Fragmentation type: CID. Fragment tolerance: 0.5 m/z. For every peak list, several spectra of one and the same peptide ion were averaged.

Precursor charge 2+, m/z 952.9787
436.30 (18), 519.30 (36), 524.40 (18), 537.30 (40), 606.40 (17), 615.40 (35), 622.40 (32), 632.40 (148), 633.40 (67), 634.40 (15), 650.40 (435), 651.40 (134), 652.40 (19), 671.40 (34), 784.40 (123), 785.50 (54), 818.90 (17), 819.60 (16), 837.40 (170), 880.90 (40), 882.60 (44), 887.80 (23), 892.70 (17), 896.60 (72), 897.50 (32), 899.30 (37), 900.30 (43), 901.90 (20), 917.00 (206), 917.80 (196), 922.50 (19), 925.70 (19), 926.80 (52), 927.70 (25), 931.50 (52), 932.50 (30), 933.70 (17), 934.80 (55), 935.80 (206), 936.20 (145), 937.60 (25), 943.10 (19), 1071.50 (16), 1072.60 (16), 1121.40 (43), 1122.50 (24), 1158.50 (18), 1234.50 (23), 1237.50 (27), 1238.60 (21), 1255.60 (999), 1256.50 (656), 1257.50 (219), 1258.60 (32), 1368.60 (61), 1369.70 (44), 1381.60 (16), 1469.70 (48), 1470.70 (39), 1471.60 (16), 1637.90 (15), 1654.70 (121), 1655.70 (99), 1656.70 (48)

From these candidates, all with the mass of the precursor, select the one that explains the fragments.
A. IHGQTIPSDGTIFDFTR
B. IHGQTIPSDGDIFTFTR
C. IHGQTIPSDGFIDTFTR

(B)
A count of matched b and y ions gives 11 for A, 17 for B and 14 for C.

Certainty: secure
Peak labels: y5 = 671.40, y6 +I = 784.40, y7 +D = 899.30, y11 = 1255.60, y12 +I = 1368.60, y13 +T = 1469.70, y15 +GQ = 1654.70, y16++ +H = 896.60, b5 = 537.30, b6 +I = 650.40, b11 = 1121.40, b12 +I = 1234.50, b13 +F = 1381.60, y11-H2O = 1237.50, b5-H2O = 519.30, b6-H2O = 632.40, b9-H2O = 931.50, a6 = 622.40, b6 isotope = 651.40, y6 isotope = 785.50, b11 isotope = 1122.50, y11 isotope = 1256.50, y12 isotope = 1369.70, y13 isotope = 1470.70, y15 isotope = 1655.70